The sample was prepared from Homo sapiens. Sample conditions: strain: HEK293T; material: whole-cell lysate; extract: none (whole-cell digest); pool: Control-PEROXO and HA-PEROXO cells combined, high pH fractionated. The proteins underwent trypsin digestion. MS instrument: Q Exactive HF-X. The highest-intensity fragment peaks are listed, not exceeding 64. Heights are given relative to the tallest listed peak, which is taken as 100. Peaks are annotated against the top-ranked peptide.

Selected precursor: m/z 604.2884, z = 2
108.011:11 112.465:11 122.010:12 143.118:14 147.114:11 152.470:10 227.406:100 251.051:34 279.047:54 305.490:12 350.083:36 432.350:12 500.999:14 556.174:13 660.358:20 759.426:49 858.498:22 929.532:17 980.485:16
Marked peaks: {"y1": 147.114, "y6": 660.358, "y7": 759.426, "y8": 858.498, "y9": 929.532, "b2": 279.047, "b3": 350.083, "a1": 122.010, "a2": 251.051}
Putative IDs:
1. C[Methylthio]EAVVADVLDK [near certain]
Modifications: methylthio (MMTS) blocking on C1
Bond coverage: 5 of 10
Protein: Peroxisomal multifunctional enzyme type 2 (HSD17B4, P51659)
Neutral mass: 1206.562 Da